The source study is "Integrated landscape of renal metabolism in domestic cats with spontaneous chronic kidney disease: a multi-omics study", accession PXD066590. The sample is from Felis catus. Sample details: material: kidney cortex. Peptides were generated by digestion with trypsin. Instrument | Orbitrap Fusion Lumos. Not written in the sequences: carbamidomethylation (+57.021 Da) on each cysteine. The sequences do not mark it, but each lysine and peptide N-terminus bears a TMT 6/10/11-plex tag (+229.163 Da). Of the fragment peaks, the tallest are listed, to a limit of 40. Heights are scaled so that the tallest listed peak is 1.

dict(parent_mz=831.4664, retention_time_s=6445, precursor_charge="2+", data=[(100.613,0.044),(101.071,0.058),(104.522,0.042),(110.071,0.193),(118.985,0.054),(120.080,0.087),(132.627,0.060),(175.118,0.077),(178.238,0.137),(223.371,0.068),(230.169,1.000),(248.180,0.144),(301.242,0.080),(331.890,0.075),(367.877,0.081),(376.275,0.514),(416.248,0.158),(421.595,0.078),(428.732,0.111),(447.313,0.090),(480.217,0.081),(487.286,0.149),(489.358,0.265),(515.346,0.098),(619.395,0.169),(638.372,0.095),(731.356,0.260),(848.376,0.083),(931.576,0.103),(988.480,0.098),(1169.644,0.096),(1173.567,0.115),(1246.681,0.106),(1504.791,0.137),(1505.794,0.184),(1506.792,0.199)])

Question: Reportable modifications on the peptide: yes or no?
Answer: No, none to report.

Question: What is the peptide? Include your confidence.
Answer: WAEDQNSLLK (99%)

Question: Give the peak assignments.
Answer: immonium Q (101.071) | intact tag (230.169) | y1 (376.275) | b1 (416.248) | b2 (487.286) | y2 (489.358) | b4 (731.356) | y6 (931.576) | b8 (1173.567) | y9 (1246.681)

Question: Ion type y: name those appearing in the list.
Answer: y1, y2, y6 and y9.

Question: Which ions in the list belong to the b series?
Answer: b1, b2, b4 and b8.